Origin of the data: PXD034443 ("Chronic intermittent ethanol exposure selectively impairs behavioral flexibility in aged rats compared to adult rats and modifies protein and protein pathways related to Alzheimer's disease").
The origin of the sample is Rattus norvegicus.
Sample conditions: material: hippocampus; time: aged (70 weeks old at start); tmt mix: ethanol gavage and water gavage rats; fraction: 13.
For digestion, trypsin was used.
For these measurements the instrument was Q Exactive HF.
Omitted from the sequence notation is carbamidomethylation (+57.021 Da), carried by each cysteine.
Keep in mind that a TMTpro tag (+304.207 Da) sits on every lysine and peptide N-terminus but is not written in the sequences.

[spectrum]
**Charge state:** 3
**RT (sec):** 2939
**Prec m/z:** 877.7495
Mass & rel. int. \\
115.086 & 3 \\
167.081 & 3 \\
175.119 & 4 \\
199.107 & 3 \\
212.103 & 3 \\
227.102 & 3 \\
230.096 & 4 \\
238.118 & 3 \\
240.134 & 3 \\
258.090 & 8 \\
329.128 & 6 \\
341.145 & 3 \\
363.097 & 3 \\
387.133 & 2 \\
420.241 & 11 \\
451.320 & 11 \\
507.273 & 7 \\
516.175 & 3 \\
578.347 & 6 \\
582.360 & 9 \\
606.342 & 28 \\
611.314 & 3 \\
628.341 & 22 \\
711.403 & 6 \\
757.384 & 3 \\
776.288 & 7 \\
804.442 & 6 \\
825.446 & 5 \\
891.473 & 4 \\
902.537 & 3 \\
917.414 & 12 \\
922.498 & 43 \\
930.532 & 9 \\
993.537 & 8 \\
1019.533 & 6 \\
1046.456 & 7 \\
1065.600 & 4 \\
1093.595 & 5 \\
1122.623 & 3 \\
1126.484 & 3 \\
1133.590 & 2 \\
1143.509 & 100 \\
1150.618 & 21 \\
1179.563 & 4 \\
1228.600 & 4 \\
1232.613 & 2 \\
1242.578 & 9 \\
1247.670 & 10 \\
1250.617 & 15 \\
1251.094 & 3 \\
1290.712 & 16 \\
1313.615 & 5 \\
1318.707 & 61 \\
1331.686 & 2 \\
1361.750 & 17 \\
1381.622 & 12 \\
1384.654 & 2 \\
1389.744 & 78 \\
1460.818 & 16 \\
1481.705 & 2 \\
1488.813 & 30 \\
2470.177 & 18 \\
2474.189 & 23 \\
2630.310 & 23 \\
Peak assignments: 922.498 y(5), 606.342 b(3), 1250.617 y(8), 1381.622 b(10), 451.320 y(1), 420.241 b(1), 582.360 y(2), 993.537 y(6), 507.273 b(2), 804.442 b(5), 1019.533 b(7), 329.128 internal PCA, 578.347 a(3), 711.403 y(3), 825.446 y(4), 1179.563 b(8), 891.473 b(6), 341.145 internal PNE, 363.097 internal CSD, 1232.613 y(8)-H2O
Assignment: N[+0.9840]SVPTSQCSDPCAPNEMK
Confidence: confident, 99%
Other contenders: -
PTMs: deamidation on N1; Intensity explained: 25%; Protein: Metabotropic glutamate receptor 3 (Grm3, P31422); Taxon: Rattus norvegicus; Precursor neutral mass: 2630.227 Da; Order taken from the database: P4-T5, S9-D10, P11-C12